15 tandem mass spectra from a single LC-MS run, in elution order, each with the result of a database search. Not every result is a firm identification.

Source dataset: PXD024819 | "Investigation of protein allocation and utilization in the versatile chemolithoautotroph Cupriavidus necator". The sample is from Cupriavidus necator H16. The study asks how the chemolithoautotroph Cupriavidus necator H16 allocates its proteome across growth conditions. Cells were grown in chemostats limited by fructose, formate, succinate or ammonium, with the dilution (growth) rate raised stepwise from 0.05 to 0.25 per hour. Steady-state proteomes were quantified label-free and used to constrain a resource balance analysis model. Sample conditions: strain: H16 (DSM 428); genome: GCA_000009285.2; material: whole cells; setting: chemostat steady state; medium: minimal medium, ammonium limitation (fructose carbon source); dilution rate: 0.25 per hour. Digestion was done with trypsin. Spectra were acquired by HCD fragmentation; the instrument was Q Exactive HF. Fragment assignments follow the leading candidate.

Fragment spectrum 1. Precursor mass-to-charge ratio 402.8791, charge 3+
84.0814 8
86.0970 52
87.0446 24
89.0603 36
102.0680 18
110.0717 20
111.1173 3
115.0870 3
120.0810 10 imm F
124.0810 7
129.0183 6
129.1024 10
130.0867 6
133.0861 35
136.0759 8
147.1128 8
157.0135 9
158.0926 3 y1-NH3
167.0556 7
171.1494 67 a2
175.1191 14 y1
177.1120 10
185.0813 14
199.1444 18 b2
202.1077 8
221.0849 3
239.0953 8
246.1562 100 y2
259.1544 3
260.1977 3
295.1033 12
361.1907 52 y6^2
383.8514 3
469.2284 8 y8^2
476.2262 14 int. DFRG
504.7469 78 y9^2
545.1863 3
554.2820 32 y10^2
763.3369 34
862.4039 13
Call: VVATDFRGDAR [almost certain]
Order taken from the database: T4-D5, F6-D9

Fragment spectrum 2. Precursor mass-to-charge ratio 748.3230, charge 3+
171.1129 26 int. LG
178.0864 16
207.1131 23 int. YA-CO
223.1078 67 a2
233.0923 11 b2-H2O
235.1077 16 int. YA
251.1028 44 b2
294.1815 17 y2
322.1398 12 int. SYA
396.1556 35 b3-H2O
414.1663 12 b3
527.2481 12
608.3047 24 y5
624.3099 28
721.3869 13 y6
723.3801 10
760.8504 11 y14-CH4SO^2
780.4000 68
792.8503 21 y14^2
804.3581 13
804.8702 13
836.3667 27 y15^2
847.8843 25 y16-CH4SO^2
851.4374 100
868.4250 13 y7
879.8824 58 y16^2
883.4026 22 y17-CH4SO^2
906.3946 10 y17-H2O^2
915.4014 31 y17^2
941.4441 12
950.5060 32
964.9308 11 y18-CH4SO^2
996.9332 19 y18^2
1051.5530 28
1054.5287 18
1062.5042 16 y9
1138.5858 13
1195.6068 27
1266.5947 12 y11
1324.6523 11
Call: YSYASSGTC(cam)GFGHM(ox)LGEQFK [almost certain]
Order taken from the database: Y1-S2, G7-C9, G10-F11, G12-H13, G16-Q18, F19-K20

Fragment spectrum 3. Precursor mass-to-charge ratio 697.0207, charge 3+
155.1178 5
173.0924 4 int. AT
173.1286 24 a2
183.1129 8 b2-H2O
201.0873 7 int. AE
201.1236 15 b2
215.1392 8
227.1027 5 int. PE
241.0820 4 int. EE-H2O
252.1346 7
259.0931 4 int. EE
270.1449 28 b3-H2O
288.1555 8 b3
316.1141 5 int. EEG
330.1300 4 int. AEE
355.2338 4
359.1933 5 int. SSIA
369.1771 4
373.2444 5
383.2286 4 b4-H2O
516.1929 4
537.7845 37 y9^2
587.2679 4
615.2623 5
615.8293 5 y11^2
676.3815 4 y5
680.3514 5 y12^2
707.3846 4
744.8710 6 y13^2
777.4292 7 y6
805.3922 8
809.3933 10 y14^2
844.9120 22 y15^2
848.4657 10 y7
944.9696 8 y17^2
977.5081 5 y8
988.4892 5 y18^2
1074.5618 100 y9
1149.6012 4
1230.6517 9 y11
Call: LSSIAEEEGVPEATEMIRK [almost certain]
Order taken from the database: G9-V10, E15-K19

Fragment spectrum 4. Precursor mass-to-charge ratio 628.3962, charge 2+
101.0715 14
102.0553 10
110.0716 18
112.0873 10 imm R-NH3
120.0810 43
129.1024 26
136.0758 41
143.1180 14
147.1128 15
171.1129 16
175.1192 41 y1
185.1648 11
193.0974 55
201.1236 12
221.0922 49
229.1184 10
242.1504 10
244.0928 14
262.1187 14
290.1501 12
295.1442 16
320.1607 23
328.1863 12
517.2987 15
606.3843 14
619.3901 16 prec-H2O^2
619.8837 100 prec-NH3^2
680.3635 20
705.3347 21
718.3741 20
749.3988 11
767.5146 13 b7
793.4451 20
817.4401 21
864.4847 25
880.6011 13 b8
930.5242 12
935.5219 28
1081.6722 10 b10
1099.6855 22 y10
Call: RILITGLLSNR [highly likely]
Order taken from the database: I2-L7, S9-N10

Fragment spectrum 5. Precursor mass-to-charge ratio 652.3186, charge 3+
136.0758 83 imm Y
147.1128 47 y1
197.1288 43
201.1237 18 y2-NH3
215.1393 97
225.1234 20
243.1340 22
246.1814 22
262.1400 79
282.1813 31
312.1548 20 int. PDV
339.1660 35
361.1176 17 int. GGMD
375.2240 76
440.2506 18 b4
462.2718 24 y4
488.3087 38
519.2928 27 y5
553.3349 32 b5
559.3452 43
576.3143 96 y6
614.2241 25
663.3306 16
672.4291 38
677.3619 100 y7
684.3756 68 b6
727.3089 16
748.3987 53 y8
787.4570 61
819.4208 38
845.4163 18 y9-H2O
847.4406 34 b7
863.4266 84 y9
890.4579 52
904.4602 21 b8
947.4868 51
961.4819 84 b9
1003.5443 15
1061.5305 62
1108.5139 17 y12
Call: KPDVIMYGGMDATGGPFAK [almost certain]
Order taken from the database: K1-V4, P16-A18
Probably co-isolated: ELNC(cam)DLAIIDK [z=2] - b2 at 243.1340, y2 at 262.1400, y3 at 375.2240, y4 at 488.3087, y5 at 559.3452, y6 at 672.4291, y7 at 787.4570, y8 at 947.4868, y9 at 1061.5305

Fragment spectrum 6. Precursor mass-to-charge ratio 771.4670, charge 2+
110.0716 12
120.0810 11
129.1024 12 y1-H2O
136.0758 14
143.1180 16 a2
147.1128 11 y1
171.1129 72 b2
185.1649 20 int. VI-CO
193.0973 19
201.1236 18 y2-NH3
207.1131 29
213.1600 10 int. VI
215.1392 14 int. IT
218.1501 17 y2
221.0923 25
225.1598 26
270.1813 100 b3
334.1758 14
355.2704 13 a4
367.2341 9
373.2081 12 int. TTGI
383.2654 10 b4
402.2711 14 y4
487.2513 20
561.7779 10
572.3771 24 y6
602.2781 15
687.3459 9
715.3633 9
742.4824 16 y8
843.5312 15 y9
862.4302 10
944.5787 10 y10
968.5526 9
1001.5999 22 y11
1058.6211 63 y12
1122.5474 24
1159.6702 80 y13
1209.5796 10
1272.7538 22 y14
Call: VAVITGGTTGIGLAIAK [almost certain]
Order taken from the database: V1-A2, G10-I11, G12-L13, A14-I15

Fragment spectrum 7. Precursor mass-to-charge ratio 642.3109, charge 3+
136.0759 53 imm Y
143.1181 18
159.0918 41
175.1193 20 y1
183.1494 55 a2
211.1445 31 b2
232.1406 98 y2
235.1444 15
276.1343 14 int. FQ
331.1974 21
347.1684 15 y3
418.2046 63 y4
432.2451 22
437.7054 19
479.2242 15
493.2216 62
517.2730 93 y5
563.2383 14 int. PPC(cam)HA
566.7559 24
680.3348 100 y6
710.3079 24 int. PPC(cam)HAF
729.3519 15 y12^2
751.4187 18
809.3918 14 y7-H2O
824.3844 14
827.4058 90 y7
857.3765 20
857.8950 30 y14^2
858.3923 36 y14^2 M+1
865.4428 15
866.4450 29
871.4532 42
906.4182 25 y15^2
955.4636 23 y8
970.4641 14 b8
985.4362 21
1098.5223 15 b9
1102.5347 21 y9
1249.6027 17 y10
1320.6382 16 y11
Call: LPPC(cam)HAFFQFYVADGR [almost certain]
Order taken from the database: P3-C4

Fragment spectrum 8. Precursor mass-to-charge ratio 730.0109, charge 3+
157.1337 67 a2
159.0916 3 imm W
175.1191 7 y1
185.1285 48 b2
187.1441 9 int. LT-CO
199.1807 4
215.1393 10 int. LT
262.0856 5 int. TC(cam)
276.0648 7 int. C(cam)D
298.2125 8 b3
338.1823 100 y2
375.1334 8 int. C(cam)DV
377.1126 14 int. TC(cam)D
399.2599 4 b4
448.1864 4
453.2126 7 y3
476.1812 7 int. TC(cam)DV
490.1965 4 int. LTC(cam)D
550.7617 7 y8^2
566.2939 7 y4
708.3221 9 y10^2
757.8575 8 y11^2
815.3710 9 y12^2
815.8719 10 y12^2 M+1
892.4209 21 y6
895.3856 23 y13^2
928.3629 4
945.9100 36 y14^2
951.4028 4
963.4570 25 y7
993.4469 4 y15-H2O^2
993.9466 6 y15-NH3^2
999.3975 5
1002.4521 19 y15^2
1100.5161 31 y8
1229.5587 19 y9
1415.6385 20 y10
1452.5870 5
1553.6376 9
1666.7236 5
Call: ALLTC(cam)DVWEHAYYIDYR [almost certain]
Order taken from the database: A1-L2

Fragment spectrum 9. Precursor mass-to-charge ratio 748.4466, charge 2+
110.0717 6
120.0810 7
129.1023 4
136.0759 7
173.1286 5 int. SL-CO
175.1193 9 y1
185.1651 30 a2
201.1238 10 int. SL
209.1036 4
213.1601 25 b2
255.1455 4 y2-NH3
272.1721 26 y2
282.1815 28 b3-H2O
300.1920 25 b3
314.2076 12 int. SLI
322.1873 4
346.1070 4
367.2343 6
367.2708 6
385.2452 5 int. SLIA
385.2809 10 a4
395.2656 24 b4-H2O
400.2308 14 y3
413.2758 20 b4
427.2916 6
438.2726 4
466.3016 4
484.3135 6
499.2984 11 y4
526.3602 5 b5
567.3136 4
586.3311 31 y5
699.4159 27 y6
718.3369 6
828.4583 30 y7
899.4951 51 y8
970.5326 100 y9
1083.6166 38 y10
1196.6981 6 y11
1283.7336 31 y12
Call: IVSLIAAELSVQPR [almost certain]
Order taken from the database: I1-V2

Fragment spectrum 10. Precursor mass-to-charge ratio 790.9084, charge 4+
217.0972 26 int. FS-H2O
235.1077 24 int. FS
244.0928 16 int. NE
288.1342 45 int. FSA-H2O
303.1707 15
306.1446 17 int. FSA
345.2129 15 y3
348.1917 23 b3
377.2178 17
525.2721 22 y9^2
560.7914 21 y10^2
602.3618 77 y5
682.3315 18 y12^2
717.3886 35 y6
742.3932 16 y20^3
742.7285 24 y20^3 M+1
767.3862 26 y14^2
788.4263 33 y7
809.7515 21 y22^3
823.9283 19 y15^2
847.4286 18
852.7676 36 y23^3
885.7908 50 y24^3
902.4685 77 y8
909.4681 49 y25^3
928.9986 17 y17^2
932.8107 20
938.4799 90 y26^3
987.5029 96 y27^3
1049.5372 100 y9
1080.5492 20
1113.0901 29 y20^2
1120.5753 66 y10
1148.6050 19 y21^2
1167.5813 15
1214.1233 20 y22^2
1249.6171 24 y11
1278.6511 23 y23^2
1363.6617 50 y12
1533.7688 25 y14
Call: SLFSAVEMAPRDPILGLNEAFNADTRPTK [almost certain]
Order taken from the database: S1-L2, P10-D12, P13-I14, G16-L17, T25-R26, P27-K29

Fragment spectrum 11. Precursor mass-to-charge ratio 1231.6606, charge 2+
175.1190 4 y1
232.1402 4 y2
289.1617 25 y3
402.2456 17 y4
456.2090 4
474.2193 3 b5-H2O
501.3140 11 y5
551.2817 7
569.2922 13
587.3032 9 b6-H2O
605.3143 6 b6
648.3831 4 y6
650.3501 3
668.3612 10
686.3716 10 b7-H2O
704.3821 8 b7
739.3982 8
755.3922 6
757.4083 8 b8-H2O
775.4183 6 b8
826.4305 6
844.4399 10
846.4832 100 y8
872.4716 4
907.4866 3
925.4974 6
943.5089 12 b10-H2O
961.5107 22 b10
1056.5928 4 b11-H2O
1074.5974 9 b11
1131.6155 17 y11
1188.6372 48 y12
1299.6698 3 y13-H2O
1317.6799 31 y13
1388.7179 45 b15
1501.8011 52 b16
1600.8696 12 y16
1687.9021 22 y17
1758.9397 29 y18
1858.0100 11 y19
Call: TTTTSLVASVLAEGGLDPTFVIGGR [almost certain]
Order taken from the database: T1-L6, P18-T19

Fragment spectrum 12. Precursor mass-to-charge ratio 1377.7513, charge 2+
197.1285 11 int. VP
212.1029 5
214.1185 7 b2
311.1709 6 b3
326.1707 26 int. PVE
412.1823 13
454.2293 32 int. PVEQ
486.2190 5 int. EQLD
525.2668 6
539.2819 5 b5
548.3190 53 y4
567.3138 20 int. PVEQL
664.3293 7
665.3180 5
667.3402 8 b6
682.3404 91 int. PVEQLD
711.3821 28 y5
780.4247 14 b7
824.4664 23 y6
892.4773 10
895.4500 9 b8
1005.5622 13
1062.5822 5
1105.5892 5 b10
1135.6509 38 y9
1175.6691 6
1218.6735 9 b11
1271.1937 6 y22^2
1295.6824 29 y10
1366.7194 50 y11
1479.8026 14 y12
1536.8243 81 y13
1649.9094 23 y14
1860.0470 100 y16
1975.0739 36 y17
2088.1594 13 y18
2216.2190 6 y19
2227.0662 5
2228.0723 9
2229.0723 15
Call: NVPVEQLDPLLGIAC(cam)PTILYPYLR [almost certain]
Order taken from the database: N1-V2, V4-E5, P9-L10, P16-I18, P21-R24

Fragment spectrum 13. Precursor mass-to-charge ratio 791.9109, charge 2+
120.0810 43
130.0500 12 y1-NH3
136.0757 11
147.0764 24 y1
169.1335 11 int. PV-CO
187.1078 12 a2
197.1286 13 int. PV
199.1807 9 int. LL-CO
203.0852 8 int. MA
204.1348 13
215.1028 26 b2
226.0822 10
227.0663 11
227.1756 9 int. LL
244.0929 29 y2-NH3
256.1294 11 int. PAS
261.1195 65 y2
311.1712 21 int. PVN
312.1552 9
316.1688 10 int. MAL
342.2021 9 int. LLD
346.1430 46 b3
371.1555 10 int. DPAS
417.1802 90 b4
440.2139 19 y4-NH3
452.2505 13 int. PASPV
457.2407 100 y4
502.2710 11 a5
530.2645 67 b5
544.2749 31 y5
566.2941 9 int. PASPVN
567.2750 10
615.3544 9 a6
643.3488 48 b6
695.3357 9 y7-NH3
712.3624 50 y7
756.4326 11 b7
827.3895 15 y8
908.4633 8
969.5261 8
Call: DVMALLLDPASPVNQ [almost certain]
Order taken from the database: D1-V2, P9-A10, P12-V13

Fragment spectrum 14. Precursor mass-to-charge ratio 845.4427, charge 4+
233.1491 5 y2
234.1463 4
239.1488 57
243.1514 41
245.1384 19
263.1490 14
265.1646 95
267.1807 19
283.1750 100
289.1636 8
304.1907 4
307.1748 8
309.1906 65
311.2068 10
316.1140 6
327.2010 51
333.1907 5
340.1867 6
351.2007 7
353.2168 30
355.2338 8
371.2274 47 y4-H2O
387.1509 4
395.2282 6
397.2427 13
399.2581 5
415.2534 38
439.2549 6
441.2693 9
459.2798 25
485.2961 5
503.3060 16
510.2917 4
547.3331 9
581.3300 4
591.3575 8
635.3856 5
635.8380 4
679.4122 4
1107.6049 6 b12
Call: IGEPVEIAGAAVYLASAASTFMTGQALVVDGGVTI [about even]

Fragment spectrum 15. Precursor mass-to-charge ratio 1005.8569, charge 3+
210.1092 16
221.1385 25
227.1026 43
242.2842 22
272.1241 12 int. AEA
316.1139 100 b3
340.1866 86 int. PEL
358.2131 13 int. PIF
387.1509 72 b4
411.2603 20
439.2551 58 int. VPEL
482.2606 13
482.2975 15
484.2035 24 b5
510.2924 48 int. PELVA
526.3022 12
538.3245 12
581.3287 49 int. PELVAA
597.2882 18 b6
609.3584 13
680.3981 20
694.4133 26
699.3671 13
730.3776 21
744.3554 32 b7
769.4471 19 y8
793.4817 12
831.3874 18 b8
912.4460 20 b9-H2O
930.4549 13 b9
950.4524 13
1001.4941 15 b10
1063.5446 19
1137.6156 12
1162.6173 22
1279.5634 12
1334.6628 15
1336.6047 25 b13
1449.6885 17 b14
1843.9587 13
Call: DAEAPIFSVADYGLVGDLNTVVPELVAALG [highly likely]
Order taken from the database: D1-E3, D11-G13, V15-V22, P23-G30